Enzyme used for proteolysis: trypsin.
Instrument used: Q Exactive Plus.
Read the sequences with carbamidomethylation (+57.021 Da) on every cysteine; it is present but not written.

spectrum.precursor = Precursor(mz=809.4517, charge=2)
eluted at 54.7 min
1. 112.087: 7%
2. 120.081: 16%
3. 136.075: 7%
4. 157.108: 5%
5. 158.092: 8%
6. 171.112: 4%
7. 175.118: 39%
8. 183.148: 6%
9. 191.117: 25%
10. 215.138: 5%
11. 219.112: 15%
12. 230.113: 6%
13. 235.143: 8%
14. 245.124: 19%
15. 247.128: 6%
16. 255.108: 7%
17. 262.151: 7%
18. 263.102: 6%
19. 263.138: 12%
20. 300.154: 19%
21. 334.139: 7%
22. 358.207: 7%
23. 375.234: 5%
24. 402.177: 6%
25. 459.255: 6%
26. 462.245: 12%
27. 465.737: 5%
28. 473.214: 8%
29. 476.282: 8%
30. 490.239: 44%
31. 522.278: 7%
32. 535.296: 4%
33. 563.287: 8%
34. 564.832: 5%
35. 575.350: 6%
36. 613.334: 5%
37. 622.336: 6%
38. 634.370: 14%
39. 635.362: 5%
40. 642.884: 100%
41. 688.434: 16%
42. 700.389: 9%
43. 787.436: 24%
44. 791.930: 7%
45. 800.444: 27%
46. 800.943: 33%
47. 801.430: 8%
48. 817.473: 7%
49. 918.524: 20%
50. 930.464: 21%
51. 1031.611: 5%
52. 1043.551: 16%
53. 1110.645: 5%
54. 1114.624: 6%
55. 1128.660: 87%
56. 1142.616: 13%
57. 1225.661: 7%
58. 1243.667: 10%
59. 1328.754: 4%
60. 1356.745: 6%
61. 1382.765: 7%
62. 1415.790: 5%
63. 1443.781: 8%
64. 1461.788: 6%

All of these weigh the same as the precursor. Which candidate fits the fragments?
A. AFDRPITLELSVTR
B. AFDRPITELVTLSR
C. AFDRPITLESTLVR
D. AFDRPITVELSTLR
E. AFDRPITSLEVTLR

B, that is, AFDRPITELVTLSR. Ion types: b and y; matched: 19 for A, 25 for B, 16 for C, 15 for D and 13 for E.

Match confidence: 99%
Fragment ions: y1 at 175.118; y2 at 262.151; y3 at 375.234; y4 at 476.282; y5 at 575.350; y6 at 688.434; y7 at 817.473; y8 at 918.524; y9 at 1031.611; y10 at 1128.660; y10^2 at 564.832; y11^2 at 642.884; b2 at 219.112; b3 at 334.139; b4 at 490.239; b7 at 801.430; b8 at 930.464; b8^2 at 465.737; b9 at 1043.551; b9^2 at 522.278; b10 at 1142.616; b11 at 1243.667; b11^2 at 622.336; b12 at 1356.745; b13 at 1443.781; y1-H2O at 157.108; y1-NH3 at 158.092; y2-NH3 at 245.124; y3-NH3 at 358.207; y4-NH3 at 459.255; y10-H2O at 1110.645; y11-NH3^2 at 634.370; y12-NH3 at 1382.765; b4-NH3 at 473.214; b11-H2O at 1225.661; b11-H2O^2 at 613.334; a2 at 191.117; a4 at 462.245; a10 at 1114.624; a12 at 1328.754; a13 at 1415.790; precursor-H2O^2 at 800.444; precursor-NH3^2 at 800.943; internal IT at 215.138; internal FD at 263.102; immonium R-NH3 at 112.087; immonium F at 120.081